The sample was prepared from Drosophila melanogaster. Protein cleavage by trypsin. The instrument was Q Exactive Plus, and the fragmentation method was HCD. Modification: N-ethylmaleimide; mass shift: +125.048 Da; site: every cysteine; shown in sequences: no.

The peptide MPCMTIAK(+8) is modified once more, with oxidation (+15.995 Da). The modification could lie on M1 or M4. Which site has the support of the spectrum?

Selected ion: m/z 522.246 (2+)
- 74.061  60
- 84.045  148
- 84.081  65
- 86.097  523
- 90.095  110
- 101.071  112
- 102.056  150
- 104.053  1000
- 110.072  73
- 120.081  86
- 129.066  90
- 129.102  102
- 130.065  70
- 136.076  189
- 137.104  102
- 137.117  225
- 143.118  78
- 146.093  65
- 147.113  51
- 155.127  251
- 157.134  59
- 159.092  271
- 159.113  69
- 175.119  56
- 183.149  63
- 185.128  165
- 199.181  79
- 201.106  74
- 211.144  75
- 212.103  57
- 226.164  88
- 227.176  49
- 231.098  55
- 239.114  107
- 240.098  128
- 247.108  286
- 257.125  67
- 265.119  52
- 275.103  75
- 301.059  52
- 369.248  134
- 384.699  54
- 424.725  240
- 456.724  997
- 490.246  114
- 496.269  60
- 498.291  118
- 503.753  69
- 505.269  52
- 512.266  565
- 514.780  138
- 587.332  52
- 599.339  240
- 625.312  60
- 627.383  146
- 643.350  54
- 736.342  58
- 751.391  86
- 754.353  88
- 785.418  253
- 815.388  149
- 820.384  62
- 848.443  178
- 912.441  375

Agreement with y7 2+ at 456.724, y6 at 815.388 and y7 at 912.441 is found for M4 but not for M1. The site is M4, that is, MPCM(ox)TIAK(+8).

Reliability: 99%
Peak labels: {"155.127": "y1", "226.164": "y2", "587.332": "y5", "815.388": "y6", "912.441": "y7", "456.724": "y7 2+", "137.117": "y1-H2O", "751.391": "y6-CH4SO", "848.443": "y7-CH4SO", "424.725": "y7-CH4SO 2+", "201.106": "a2", "490.246": "precursor-CH4SO 2+", "74.061": "imm(T)", "86.097": "imm(L/I)", "104.053": "imm(M)"}